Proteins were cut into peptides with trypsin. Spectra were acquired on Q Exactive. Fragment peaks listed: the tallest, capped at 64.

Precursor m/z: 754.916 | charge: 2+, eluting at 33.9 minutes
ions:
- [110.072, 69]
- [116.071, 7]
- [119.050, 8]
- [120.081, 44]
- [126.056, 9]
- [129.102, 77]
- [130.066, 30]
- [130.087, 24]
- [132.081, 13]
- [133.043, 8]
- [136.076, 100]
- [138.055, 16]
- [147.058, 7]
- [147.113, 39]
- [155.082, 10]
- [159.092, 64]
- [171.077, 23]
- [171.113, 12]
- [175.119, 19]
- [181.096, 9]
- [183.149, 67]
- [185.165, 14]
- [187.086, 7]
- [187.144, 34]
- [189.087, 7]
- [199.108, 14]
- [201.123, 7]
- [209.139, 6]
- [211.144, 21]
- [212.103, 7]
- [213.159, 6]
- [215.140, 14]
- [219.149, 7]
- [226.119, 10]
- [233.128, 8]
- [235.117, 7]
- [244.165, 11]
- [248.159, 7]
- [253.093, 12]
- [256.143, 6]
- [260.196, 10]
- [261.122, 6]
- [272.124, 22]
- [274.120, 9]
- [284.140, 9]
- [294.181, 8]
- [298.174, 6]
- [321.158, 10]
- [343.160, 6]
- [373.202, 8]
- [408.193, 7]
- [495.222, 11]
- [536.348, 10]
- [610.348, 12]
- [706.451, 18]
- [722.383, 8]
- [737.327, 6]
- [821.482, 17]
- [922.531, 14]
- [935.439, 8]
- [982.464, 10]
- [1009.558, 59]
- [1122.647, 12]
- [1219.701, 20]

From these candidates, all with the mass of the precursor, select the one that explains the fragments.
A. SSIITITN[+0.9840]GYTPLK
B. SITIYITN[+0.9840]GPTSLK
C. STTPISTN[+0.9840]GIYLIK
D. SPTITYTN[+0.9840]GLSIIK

Choice C (STTPISTN[+0.9840]GIYLIK). Looking at matched b and y ions, we get 2 for A, 3 for B, 11 for C and 3 for D.

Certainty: 99%
What each peak is: 136.08 is imm Y; 129.10 is y1-H2O; 1009.56 is y9; 147.11 is y1; 130.09 is y1-NH3; 171.08 is b2-H2O; 272.12 is b3-H2O; 1219.70 is y11; 706.45 is y6; 821.48 is y7; 922.53 is y8; 1122.65 is y10; 610.35 is y11^2; 536.35 is y4; 260.20 is y2; 189.09 is b2